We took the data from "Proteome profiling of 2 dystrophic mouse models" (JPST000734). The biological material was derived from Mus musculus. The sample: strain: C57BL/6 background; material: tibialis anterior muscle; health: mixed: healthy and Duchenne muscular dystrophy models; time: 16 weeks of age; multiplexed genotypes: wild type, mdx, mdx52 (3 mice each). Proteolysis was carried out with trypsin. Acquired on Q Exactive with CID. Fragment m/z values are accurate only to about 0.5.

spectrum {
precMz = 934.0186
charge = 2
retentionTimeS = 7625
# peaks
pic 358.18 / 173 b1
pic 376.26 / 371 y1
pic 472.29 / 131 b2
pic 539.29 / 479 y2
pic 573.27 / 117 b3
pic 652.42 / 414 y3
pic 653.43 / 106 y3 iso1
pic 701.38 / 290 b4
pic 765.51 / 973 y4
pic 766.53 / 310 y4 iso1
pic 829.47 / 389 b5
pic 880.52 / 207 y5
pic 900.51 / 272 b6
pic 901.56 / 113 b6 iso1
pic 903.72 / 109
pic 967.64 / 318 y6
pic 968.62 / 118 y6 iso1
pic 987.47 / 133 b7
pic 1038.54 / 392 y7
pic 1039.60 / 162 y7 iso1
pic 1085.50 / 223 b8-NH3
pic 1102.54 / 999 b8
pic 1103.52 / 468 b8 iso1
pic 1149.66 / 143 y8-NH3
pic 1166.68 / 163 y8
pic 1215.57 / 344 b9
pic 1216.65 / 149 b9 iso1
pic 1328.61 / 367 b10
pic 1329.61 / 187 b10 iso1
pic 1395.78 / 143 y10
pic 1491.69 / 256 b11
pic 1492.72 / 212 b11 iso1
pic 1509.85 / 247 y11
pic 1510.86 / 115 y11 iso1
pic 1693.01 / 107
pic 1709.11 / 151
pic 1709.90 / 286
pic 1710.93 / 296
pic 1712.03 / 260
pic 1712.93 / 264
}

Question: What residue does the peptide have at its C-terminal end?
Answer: Lysine (K).

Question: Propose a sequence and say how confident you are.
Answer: [+229.1629]-QNTQQASDILYK[+229.1629]
Confidence in the match: 99%
Runners-up: none close

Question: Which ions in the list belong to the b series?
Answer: b1, b2, b3, b4, b5, b6, b7, b8, b9, b10 and b11.

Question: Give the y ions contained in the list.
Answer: y1, y2, y3, y4, y5, y6, y7, y8, y10 and y11.